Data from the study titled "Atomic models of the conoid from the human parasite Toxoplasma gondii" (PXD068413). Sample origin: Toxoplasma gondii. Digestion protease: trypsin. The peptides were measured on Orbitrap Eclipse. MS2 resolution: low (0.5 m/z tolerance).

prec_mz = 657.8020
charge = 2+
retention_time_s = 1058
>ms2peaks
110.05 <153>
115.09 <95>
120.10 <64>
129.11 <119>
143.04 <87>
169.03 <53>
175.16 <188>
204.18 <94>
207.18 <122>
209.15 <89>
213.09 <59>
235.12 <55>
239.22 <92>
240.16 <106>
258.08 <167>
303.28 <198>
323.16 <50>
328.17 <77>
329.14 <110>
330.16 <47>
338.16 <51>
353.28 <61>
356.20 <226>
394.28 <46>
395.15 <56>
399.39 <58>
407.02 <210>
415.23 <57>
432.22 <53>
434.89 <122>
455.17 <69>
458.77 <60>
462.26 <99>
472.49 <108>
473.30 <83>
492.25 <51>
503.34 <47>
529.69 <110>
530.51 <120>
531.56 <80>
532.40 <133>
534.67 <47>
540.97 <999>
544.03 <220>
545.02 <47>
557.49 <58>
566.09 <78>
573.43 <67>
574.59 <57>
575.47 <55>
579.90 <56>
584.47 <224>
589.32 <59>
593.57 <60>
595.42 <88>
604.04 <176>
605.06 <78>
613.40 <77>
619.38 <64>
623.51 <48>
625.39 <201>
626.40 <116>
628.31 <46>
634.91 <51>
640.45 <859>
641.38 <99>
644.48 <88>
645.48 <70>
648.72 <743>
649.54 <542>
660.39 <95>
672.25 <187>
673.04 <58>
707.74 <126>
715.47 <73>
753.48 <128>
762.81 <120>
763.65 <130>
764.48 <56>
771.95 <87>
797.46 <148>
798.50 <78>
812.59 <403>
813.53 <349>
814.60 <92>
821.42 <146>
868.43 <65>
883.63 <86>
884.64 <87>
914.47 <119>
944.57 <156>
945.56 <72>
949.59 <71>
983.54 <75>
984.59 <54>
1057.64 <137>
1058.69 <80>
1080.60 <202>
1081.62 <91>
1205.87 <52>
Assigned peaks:
y1: 175.16
a2: 207.18
b2: 235.12
y7^2: 434.89
y4: 462.26
y9^2: 540.97
y10^2: 584.47
y5: 625.39
parent-H2O^2: 648.72
b6-H2O: 672.25
y6: 753.48
y7: 868.43
y9: 1080.60
y9 13C: 1081.62
Top candidate: FSPDDKYSAER - very high, 99%
PTMs: none
Chemical formula: C57H83N15O21
Mass error: +0.5 ppm
Explained intensity: 26%
Backbone bonds with an ion: 7 of 10
Protein's organism: Toxoplasma gondii
Measured neutral mass: 1313.589 Da